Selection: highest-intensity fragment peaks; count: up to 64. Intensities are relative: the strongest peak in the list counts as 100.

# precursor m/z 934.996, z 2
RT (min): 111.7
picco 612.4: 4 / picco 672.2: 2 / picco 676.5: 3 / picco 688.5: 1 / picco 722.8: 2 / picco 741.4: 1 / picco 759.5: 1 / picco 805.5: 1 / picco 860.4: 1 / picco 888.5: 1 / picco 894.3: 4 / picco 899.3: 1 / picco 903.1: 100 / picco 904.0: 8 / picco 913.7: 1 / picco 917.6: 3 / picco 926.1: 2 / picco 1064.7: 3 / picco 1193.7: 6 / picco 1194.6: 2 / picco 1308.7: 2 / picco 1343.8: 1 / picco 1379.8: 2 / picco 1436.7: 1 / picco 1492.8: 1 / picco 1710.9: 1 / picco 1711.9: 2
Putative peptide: [TMT6plex]-ASQC[Carbamidomethyl]SPGPEGHRK[TMT6plex] 25%; else [TMT6plex]-LENC[Carbamidomethyl]N[Deamidated]YAVELGK[TMT6plex] 10%
Measured neutral mass: 1867.977 Da
Ions assigned for the first candidate:
676.5  b4
917.6  b7
1193.7  y9
1194.6  y9 iso1

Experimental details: The sample originates from Homo sapiens. Sample details: run type: fraction series; strain: Jurkat; material: cells; health: T-cell acute lymphoblastic leukemia cell line; time: 4 hours; tmt channels: vehicle (DMSO) x3, ALV1 1 µM, ALV2 1 µM; fraction: 24. The proteins were cleaved with trypsin. The mass spectrometer used was Orbitrap Fusion Lumos, with CID as the fragmentation method. Fragment masses are of low resolution, good to about 0.5 m/z.